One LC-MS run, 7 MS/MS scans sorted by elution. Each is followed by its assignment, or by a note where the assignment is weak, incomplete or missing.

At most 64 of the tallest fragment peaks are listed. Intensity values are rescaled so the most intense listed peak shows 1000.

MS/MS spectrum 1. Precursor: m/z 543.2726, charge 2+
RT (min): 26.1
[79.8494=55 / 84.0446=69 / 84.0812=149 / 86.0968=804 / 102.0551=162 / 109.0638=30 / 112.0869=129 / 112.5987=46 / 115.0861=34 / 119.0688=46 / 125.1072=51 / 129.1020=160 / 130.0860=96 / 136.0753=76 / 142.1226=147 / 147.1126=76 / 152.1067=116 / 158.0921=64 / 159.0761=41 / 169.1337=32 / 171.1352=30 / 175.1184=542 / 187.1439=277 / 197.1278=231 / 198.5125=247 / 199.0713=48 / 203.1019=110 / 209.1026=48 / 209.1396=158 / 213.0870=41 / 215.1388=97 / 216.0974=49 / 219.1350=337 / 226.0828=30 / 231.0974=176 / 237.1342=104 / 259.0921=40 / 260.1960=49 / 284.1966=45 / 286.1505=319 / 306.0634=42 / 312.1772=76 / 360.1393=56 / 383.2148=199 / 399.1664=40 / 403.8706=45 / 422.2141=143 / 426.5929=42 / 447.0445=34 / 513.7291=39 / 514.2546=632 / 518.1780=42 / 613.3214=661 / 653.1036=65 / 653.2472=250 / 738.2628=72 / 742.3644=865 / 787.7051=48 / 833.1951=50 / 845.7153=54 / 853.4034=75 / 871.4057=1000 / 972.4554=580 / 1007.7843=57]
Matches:
  LTEEVMAHR: 0.99
Fragment assignments:
- 175.12: y1
- 312.18: y2
- 383.21: y3
- 514.25: y4
- 613.32: y5
- 742.36: y6
- 871.41: y7
- 972.46: y8
- 215.14: b2
- 158.09: y1-NH3
- 853.40: y7-H2O
- 197.13: b2-H2O
- 187.14: a2
- 203.10: internal-TE-CO
- 209.10: internal-AH
- 213.09: internal-TE-H2O
- 231.10: internal-TE
- 259.09: internal-EE
- 360.14: internal-TEE
- 84.04: imm E-H2O
- 86.10: imm L/I
- 102.06: imm E
- 112.09: imm R-NH3

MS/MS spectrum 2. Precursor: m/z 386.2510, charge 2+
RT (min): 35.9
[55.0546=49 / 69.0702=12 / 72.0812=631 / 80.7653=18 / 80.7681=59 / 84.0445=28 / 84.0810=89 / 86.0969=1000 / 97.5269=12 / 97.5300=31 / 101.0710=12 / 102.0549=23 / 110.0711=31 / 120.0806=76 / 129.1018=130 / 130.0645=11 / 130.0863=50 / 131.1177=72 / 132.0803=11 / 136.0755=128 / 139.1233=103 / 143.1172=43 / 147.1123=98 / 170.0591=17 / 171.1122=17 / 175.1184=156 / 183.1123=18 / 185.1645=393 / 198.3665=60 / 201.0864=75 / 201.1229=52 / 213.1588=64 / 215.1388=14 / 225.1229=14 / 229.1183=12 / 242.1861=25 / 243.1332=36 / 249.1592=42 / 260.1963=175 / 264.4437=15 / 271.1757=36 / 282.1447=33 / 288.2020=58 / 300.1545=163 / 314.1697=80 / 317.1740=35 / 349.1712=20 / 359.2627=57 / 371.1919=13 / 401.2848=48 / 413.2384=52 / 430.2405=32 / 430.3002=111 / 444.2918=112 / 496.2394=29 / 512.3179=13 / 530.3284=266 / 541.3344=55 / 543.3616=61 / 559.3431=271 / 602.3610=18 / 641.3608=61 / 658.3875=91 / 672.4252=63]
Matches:
  VIEAVLK: 0.99
Fragment assignments:
- 147.11: y1
- 260.20: y2
- 359.26: y3
- 430.30: y4
- 559.34: y5
- 672.43: y6
- 213.16: b2
- 413.24: b4
- 129.10: y1-H2O
- 130.09: y1-NH3
- 242.19: y2-H2O
- 541.33: y5-H2O
- 185.16: a2
- 143.12: internal-AV-CO
- 171.11: internal-AV
- 201.09: internal-EA
- 215.14: internal-IE-CO
- 225.12: internal-IE-H2O
- 243.13: internal-IE
- 282.14: internal-EAV-H2O
- 300.15: internal-EAV
- 314.17: internal-IEA
- 72.08: imm V
- 84.04: imm E-H2O
- 84.08: imm K-NH3
- 86.10: imm L/I
- 102.05: imm E

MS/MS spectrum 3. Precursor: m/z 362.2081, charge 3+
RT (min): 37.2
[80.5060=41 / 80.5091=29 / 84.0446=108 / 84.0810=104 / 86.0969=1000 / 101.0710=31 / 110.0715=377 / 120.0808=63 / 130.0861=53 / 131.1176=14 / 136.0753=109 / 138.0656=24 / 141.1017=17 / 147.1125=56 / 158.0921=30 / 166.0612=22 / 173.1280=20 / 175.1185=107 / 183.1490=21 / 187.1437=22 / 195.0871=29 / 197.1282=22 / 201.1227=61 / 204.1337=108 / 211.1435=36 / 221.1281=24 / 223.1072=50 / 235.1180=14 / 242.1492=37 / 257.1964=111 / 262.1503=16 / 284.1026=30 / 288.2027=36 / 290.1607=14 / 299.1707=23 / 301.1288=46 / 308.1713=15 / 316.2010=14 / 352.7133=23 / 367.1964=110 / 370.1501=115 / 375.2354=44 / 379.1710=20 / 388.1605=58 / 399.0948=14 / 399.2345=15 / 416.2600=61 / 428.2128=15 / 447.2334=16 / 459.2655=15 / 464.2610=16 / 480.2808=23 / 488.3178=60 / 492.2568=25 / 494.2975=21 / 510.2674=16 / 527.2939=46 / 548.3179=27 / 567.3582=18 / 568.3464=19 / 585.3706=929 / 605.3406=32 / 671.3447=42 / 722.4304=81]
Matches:
  SPHGILIYGK: 0.80
  LQGELQQLR: 0.15
Another sequence also explains some of the peaks.
Fragment assignments for the leading candidate:
- 147.11: y1
- 204.13: y2
- 367.20: y3
- 480.28: y4
- 379.17: b4
- 492.26: b5
- 605.34: b6
- 130.09: y1-NH3
- 464.26: a5
- 308.17: internal-HGI
- 84.08: imm K-NH3
- 86.10: imm L/I
- 110.07: imm H
- 136.08: imm Y
Another precursor seems to contribute: LSYHPLISR [z=3] - y1 175.12, b2 201.12, y2 262.15, y3 375.24, y4 488.32, y5 585.37, y6 722.43

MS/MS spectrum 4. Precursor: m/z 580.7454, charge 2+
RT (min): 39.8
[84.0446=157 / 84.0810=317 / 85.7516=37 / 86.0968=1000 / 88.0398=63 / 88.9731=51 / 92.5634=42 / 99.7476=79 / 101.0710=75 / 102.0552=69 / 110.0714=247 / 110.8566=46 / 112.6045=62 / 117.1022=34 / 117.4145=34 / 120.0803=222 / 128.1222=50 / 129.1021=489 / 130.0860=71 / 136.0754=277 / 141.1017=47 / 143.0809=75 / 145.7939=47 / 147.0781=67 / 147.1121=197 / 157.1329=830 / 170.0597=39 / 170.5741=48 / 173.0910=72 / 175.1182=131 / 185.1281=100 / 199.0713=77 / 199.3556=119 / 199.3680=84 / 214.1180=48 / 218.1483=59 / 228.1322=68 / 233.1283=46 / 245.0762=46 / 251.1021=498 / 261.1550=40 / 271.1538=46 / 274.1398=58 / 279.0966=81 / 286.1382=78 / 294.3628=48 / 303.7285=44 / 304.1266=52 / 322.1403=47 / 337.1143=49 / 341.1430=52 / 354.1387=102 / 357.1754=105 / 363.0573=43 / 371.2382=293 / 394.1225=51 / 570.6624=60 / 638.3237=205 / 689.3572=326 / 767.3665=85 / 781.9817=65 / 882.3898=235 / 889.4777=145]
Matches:
  DYDEASTFGR: 0.90
Fragment assignments:
- 175.12: y1
- 638.32: y6
- 767.37: y7
- 882.39: y8
- 279.10: b2
- 394.12: b3
- 88.04: a1
- 251.10: a2
- 84.04: imm E-H2O
- 102.06: imm E
- 120.08: imm F
- 136.08: imm Y

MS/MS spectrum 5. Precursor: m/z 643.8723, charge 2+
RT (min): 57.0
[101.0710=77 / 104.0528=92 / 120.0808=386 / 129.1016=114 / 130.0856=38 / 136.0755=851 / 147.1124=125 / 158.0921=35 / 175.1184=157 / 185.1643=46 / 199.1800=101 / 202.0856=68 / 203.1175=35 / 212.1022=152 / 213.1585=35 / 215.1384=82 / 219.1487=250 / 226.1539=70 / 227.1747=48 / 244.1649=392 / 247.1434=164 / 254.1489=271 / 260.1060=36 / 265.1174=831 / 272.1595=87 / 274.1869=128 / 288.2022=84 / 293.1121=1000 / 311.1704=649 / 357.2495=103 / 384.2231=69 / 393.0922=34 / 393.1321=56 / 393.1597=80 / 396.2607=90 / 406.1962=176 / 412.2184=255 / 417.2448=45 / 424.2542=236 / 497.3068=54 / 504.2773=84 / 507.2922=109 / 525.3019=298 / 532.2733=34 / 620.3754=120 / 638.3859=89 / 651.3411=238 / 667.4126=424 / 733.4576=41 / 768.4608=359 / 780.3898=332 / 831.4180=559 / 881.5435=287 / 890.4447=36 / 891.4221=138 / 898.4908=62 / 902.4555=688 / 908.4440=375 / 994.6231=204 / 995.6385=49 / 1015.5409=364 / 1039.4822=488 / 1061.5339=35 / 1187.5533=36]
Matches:
  YEILTPNVIPK: 0.99
Fragment assignments:
- 147.11: y1
- 244.16: y2
- 357.25: y3
- 667.41: y6
- 768.46: y7
- 881.54: y8
- 994.62: y9
- 293.11: b2
- 406.20: b3
- 831.42: b7
- 129.10: y1-H2O
- 130.09: y1-NH3
- 226.15: y2-H2O
- 265.12: a2
- 185.16: internal-VI-CO
- 199.18: internal-IL-CO
- 212.10: internal-PN
- 213.16: internal-VI
- 215.14: internal-LT
- 227.17: internal-IL
- 311.17: internal-PNV
- 412.22: internal-TPNV
- 424.25: internal-PNVI
- 136.08: imm Y
Another precursor seems to contribute: VFMQEFTEVR [z=2] - y1 175.12, b2 247.14, y2 274.19, y4 504.28, y5 651.34, y6 780.39, y7 908.44, y8 1039.48

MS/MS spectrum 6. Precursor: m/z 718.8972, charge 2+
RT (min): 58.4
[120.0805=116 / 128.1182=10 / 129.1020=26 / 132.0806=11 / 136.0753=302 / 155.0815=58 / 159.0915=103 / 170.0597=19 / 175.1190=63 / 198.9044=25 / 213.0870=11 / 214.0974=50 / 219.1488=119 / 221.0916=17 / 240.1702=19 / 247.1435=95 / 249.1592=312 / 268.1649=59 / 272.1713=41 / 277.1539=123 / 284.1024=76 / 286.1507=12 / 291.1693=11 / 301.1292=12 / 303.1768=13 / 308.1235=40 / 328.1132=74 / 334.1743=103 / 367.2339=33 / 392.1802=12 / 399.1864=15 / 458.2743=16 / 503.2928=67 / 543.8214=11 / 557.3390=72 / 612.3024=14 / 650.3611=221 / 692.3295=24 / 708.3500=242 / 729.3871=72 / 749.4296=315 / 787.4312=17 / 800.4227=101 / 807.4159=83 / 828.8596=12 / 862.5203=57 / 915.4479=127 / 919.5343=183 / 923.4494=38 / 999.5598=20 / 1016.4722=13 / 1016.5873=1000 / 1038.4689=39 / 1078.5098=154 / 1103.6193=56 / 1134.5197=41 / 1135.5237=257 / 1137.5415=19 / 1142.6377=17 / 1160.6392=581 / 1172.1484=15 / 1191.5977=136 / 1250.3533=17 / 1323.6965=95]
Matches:
  IYGSPGIVFTVQR: 0.99
Fragment assignments:
- 175.12: y1
- 303.18: y2
- 503.29: y4
- 650.36: y5
- 749.43: y6
- 862.52: y7
- 919.53: y8
- 1016.59: y9
- 1103.62: y10
- 1160.64: y11
- 1323.70: y12
- 277.15: b2
- 334.17: b3
- 787.43: b8
- 286.15: y2-NH3
- 999.56: y9-NH3
- 1142.64: y11-H2O
- 249.16: a2
- 155.08: internal-PG
- 219.15: internal-VF-CO
- 221.09: internal-YG
- 247.14: internal-VF
- 268.16: internal-PGI
- 308.12: internal-YGS
- 367.23: internal-PGIV
- 120.08: imm F
- 136.08: imm Y

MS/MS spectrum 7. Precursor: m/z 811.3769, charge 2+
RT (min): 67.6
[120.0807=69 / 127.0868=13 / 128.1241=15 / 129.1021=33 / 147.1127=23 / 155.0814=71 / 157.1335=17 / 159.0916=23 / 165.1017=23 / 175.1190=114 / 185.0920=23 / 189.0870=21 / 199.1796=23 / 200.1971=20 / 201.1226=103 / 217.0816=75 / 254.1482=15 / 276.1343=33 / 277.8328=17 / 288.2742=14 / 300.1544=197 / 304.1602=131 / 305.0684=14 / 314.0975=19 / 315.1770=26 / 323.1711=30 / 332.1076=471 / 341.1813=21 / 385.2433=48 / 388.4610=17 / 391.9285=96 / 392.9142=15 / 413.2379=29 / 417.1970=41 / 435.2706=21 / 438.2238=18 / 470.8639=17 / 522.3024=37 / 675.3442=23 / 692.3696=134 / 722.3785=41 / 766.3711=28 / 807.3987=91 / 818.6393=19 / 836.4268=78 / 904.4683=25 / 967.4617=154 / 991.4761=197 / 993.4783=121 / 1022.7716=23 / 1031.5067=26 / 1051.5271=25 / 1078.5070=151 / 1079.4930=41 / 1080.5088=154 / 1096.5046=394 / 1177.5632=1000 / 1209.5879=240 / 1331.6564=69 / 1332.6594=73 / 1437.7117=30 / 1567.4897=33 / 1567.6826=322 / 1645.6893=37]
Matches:
  TDDIPSWDQEFLR: 0.99
Fragment assignments:
- 175.12: y1
- 435.27: y3
- 692.37: y5
- 807.40: y6
- 993.48: y7
- 1080.51: y8
- 1177.56: y9
- 217.08: b2
- 332.11: b3
- 675.34: y5-NH3
- 314.10: b3-H2O
- 189.09: a2
- 185.09: internal-PS
- 120.08: imm F
- 159.09: imm W
Another precursor seems to contribute: LADLIEMNAEYIAR [z=2] - b3 300.15, b4 413.24, y4 522.30, y6 722.38, y7 836.43, y8 967.46, y9 1096.50, y10 1209.59, y12 1437.71

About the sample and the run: Organism: Schistosoma mansoni. Digested with trypsin. Instrument for these spectra: Q Exactive HF.